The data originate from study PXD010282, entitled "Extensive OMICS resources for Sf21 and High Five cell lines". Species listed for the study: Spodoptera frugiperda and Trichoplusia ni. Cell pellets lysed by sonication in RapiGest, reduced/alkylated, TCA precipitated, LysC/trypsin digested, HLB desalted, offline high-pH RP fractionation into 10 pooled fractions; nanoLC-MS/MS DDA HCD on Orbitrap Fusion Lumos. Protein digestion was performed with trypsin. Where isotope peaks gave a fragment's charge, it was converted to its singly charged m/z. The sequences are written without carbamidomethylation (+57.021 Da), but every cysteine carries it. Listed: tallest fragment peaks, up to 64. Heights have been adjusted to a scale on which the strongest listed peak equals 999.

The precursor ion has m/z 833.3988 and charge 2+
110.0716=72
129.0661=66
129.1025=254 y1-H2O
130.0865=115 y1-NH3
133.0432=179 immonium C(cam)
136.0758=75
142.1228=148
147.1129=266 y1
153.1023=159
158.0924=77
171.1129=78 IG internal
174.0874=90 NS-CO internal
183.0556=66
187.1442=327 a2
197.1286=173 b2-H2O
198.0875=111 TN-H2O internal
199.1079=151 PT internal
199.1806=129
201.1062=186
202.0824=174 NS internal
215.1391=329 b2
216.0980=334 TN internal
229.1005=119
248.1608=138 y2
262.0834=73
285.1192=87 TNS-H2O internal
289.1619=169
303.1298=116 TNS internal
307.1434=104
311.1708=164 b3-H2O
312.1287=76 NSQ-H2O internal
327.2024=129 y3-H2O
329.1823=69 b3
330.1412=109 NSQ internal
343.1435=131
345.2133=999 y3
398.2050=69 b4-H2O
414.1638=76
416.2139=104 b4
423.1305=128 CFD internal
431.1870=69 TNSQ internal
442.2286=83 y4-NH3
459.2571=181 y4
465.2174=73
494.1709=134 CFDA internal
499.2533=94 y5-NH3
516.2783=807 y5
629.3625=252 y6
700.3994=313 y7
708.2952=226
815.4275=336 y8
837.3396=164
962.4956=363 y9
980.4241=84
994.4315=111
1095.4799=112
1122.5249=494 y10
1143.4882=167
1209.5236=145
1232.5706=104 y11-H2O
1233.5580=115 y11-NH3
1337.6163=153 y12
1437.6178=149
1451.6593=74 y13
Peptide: ITNSQCFDAIGNPTK
Confidence: very high
Elemental formula: C70H112N20O25S | Theoretical neutral mass: 1664.7828 Da | Precursor mass error: +0.1 ppm | Matched intensity: 74% | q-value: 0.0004 | Precursor neutral mass: 1664.783 Da